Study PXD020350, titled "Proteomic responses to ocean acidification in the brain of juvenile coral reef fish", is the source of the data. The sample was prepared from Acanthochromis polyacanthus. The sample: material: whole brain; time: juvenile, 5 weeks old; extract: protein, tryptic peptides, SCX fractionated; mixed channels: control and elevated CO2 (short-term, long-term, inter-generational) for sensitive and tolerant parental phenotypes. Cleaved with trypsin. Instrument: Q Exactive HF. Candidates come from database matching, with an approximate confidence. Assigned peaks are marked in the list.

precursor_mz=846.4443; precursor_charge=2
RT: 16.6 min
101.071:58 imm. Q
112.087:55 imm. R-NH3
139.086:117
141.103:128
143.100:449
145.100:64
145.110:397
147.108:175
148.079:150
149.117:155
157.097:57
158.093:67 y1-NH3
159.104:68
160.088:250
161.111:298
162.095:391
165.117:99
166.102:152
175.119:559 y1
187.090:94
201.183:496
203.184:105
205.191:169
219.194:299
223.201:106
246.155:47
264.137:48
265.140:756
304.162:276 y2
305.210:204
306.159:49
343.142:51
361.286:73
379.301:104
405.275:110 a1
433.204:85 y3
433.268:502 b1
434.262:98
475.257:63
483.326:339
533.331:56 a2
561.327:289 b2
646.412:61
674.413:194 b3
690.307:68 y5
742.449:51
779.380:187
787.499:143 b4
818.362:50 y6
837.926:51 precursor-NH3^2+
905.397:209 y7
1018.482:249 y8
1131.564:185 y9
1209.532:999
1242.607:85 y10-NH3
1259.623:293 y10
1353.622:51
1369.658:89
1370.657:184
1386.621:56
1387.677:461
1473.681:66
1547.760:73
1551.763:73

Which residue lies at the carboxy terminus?
Residue: arginine (R).

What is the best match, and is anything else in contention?
[+304.2054]-QQILSQQEEER
Estimated confidence: 0.99

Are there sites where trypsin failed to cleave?
No, none.

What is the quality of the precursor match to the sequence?
The calculated m/z equals 846.4469; accordingly, the error equals -3.1 ppm.

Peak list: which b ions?
b1, b2, b3 and b4.

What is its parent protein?
Protein piccolo (A0A3Q1FX10), residues 788 to 798.